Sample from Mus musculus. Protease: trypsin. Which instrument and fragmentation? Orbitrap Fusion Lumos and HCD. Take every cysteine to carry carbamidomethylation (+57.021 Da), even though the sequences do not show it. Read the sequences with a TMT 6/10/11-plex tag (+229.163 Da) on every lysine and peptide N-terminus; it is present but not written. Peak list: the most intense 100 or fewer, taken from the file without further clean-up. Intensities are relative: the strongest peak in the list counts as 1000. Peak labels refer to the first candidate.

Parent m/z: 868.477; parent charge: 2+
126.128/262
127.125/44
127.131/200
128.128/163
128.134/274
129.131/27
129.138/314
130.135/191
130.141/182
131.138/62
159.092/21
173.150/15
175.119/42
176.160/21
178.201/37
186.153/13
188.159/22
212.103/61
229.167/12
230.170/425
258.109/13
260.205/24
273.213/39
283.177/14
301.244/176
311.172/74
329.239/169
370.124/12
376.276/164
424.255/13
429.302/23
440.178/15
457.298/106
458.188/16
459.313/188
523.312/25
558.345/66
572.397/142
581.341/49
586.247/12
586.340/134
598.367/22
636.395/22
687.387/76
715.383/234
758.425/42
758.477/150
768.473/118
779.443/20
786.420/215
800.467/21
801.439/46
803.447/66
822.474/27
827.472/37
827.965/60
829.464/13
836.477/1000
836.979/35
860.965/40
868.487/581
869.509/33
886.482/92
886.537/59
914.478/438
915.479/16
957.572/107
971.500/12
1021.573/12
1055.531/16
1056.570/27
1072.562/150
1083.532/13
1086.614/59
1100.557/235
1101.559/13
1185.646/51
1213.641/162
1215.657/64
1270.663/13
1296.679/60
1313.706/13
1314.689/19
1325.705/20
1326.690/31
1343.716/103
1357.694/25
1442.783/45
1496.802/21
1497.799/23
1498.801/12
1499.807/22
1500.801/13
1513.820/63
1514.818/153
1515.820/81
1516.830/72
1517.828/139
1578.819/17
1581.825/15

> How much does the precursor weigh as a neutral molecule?
1734.939 Da; that is (m/z − 1.00728) times 2.

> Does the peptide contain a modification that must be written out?
Yes, this peptide has oxidation on M9.

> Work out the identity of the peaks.
reporter = 126.128, reporter = 127.125, reporter = 127.131, reporter = 128.128, reporter = 128.134, reporter = 129.131, reporter = 129.138, reporter = 130.135, reporter = 130.141, reporter = 131.138, Imm-W = 159.092, cleaved tag = 230.170, a1 = 301.244, b1 = 329.239, y1 = 376.276, a2 = 429.302, b2 = 457.298, internal-QEEA = 458.188, y2-CH4SO = 459.313, y2 = 523.312, a3 = 558.345, y3-CH4SO = 572.397, b3 = 586.340, y3 = 636.395, a4 = 687.387, b4 = 715.383, a5 = 758.425, y4-CH4SO = 758.477, b5 = 786.420, y4 = 822.474, prec-CH4SO++ = 836.477, prec-CH4SO++ isotope = 836.979, a6 = 886.482, y5-CH4SO = 886.537, b6 = 914.478, b6 isotope = 915.479, y6-CH4SO = 957.572, y6 = 1021.573, a7 = 1072.562, b7-NH3 = 1083.532, y7-CH4SO = 1086.614, b7 = 1100.557, b7 isotope = 1101.559, a8 = 1185.646, b8 = 1213.641, y8-CH4SO = 1215.657, b9-CH4SO = 1296.679, y9-CH4SO = 1343.716

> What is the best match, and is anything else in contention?
VQEEAQWLM(+15.99)K, high

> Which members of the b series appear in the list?
b1, b2, b3, b4, b5, b6, b7 and b8.

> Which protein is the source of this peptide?
Cytochrome P450 2C40 (Cyp2c40, P56657), residues 145 to 154; it is shared, with other genes numbering 3.

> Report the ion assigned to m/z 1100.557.
You are looking at b7 at m/z 1100.557, which corresponds to the first 7 residues (VQEEAQW), charge 1+.